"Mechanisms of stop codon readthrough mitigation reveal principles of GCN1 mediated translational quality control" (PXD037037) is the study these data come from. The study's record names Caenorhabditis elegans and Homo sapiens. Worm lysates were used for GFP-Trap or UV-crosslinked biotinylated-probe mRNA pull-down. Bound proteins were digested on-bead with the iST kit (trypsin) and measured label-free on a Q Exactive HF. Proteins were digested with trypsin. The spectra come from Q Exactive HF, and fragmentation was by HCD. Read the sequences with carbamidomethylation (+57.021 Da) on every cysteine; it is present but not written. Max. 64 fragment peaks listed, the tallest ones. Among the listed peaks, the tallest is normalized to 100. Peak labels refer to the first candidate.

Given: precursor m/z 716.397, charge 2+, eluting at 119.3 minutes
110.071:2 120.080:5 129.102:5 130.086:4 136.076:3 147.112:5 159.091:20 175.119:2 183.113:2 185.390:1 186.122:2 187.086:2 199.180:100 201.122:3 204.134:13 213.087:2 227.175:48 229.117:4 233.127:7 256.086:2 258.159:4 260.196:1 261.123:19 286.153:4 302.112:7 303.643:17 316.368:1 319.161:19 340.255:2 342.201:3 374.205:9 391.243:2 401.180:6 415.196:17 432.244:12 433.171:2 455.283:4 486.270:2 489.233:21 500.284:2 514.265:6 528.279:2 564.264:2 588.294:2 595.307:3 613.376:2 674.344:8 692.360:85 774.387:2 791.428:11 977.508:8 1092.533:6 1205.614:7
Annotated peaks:
mz,ion
129.10,y1-H2O
130.09,y1-NH3
147.11,y1
186.12,y2-H2O
199.18,a2
204.13,y2
227.18,b2
342.20,b3
433.17,internal-EMAT
455.28,b4
977.51,y9
1205.61,y11
Shortlist:
#1 IIDINKVEMATGK (0.98)
Mods: none
Monoisotopic mass: 1430.7803 Da
Explained intensity: 38%
Bond coverage: 5 of 12
Measured neutral mass: 1430.779 Da
Stretches of unproven order: N5-T11